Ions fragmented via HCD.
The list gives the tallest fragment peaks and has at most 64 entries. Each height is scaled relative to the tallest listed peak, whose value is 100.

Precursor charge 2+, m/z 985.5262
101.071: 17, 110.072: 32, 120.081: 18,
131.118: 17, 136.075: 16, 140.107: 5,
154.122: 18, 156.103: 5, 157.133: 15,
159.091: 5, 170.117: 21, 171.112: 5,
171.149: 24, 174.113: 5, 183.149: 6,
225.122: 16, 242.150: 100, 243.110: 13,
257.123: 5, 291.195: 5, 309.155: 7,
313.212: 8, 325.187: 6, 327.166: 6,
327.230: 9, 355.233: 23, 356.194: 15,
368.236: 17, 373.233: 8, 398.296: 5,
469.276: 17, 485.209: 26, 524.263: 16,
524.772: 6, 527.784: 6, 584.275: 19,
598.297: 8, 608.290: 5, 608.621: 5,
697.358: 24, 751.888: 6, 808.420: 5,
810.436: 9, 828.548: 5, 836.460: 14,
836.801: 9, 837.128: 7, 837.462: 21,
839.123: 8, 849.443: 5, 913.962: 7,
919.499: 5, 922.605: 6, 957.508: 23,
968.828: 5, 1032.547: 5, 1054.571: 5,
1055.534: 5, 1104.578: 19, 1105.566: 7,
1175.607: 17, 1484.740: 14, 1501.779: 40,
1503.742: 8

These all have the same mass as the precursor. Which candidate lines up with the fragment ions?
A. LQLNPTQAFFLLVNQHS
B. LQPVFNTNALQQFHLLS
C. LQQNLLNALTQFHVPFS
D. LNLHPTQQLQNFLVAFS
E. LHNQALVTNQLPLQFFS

LQLNPTQAFFLLVNQHS, choice A. Matching b and y ions: 13 for A, 3 for B, 1 for C, 0 for D and 0 for E.

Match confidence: almost certain
What each peak is: 101.071 is imm. Q, 110.072 is imm. H, 120.081 is imm. F, 225.122 is b2-NH3, 242.150 is b2, 243.110 is y2, 309.155 is PTQ-H2O internal, 325.187 is LNP internal, 327.166 is PTQ internal, 355.233 is b3, 356.194 is QLN internal, 469.276 is b4, 485.209 is y4, 584.275 is y5, 697.358 is y6, 808.420 is y14²⁺, 810.436 is y7, 849.443 is b8-NH3, 957.508 is y8, 1104.578 is y9, 1175.607 is y10, 1484.740 is y13-NH3, 1501.779 is y13